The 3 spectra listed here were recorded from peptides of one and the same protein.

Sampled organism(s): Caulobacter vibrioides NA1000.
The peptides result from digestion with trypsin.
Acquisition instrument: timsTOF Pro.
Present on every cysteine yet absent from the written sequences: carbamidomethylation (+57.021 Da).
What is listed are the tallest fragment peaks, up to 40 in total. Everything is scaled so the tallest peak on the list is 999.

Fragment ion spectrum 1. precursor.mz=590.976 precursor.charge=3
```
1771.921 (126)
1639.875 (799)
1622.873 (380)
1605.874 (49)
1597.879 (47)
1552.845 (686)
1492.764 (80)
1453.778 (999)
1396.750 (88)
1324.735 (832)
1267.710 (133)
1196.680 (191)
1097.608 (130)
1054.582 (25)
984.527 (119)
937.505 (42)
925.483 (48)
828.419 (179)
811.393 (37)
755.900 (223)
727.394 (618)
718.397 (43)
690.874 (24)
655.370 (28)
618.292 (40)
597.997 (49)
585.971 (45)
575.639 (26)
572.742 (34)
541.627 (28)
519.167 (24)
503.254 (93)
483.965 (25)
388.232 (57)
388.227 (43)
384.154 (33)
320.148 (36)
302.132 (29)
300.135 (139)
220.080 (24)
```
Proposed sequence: MSVEGAVLRPLDDAAAR
Confidence: 99%
Labelled peaks: y4 388.232; y5 503.254; y6 618.292; y8 828.419; y9 984.527; y10 1097.608; y11 1196.680; y12 1267.710; y13 1324.735; y14 1453.778; y14^2 727.394; y15 1552.845; y16 1639.875; y8-NH3 811.393; y14-H2O^2 718.397; y16-NH3 1622.873; b3-H2O 300.135; b9-H2O 925.483

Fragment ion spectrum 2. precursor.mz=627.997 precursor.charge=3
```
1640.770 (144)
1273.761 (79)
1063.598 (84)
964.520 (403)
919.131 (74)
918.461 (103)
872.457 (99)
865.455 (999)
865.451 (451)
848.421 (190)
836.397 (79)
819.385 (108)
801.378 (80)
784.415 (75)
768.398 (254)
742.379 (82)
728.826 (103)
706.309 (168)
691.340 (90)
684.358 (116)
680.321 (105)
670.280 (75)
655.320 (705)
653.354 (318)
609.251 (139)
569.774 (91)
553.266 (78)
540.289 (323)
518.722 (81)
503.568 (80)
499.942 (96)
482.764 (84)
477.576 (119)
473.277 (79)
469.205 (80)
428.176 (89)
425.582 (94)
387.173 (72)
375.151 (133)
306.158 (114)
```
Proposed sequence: YAGTDTPLVVPLDEHVR
Confidence: 99%
Labelled peaks: y4 540.289; y5 655.320; y6 768.398; y7 865.451; y8 964.520; y8^2 482.764; y9 1063.598; b6 609.251; b7 706.309; b8 819.385; b9 918.461; y7-NH3 848.421; b8-H2O 801.378; GTDT internal 375.151; PLDEHV internal 691.340

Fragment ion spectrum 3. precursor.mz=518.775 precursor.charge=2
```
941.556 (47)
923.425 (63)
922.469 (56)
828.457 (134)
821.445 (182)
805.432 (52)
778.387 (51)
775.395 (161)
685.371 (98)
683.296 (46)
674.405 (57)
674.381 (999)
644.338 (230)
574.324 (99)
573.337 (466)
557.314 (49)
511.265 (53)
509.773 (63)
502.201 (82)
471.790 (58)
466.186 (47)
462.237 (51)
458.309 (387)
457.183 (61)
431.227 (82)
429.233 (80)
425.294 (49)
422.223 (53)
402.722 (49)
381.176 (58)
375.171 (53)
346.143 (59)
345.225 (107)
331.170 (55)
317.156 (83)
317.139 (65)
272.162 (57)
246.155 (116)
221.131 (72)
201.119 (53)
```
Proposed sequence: GGTFTDIVAR
Confidence: 99%
Labelled peaks: y2 246.155; y3 345.225; y4 458.309; y5 573.337; y6 674.381; y7 821.445; y7-NH3^2 402.722; parent-H2O^2 509.773; TDIV internal 429.233

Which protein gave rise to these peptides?
N-methylhydantoinase HyuB (CCNA_02454, A0A0H3C9T9).

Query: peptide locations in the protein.
GGTFTDIVAR (13-22), MSVEGAVLRPLDDAAAR (125-141), YAGTDTPLVVPLDEHVR (538-554).

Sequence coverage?
44 of 1192 amino acid residues (4%).